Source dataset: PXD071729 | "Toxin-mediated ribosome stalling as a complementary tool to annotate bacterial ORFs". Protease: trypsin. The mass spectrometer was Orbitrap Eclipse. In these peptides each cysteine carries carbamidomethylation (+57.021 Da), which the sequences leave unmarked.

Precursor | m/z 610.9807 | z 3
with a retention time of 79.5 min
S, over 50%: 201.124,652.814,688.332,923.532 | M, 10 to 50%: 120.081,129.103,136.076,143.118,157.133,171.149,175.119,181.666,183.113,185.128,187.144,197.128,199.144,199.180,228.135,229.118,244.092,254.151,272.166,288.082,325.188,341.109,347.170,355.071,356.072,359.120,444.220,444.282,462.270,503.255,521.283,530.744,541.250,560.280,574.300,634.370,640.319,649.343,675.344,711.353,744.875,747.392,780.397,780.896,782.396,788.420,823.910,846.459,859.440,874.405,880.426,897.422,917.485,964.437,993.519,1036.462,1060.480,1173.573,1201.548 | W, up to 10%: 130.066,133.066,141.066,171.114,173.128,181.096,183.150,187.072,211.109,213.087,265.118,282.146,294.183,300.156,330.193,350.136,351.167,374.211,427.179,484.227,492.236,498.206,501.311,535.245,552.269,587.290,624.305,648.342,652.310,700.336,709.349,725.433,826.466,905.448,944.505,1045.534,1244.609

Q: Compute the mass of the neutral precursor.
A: It comes to 1829.920 Da, via (m/z − 1.00728) × 3.

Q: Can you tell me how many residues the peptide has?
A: 18 amino acid residues.

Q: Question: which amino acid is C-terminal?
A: R = arginine.

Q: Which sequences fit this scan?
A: LASAIAGGAPMYQRPGDR (0.99)

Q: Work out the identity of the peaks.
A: 136.076 -> immonium Y | 157.133 -> a2 | 175.119 -> y1 | 185.128 -> b2 | 254.151 -> b3-H2O | 325.188 -> b4-H2O | 347.170 -> y3 | 444.220 -> y4 | 560.280 -> y9(2+) | 624.305 -> y11(2+) | 652.814 -> y12(2+) | 688.332 -> y13(2+) | 711.353 -> y6-NH3 | 744.875 -> y14(2+) | 780.397 -> y15(2+) | 780.896 -> y15(2+)+i | 823.910 -> y16(2+) | 859.440 -> y17(2+) | 874.405 -> y7-NH3
Another precursor seems to contribute: EVADGDALYDAAVGHGDR [z=3] - 229.118 -> b2 | 300.156 -> b3 | 484.227 -> y4 | 541.250 -> y5 | 640.319 -> y6 | 782.396 -> y8 | 897.422 -> y9 | 1060.480 -> y10 | 1173.573 -> y11 | 1244.609 -> y12